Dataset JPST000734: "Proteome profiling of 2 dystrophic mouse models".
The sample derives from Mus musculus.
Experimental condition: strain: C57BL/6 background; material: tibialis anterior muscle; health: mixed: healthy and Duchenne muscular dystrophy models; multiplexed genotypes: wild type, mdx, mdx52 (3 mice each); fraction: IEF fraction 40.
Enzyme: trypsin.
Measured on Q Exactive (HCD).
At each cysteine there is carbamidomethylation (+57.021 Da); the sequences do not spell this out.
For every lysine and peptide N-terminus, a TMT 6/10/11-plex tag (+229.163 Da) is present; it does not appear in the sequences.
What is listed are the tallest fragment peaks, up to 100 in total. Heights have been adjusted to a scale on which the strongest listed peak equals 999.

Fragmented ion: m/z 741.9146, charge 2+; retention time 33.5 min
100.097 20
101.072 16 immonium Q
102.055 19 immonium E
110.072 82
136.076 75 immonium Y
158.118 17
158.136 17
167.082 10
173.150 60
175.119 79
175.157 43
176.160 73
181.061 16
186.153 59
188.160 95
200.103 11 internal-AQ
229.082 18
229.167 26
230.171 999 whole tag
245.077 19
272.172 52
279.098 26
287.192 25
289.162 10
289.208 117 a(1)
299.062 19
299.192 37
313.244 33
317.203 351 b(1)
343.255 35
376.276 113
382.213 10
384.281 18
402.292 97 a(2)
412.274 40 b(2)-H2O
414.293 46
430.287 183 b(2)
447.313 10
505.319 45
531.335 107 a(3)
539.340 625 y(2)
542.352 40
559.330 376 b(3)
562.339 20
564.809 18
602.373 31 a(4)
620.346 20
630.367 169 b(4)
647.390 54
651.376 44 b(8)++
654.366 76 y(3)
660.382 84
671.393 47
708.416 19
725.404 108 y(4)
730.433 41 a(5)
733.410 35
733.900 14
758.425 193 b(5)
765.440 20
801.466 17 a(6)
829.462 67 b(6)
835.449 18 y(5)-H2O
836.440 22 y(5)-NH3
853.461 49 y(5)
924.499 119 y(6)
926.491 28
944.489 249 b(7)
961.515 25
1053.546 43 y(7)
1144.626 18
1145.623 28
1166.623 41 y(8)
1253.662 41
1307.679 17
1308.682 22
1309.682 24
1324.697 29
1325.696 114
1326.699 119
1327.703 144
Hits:
#1 SLEAQADKY (99%)
Mods: only the fixed ones
Molecular formula: C60[13C]8H109N13[15N]2O21
Theoretical neutral mass: 1481.8132 Da
Precursor mass error: +1.0 ppm
Share of listed intensity explained: 67%
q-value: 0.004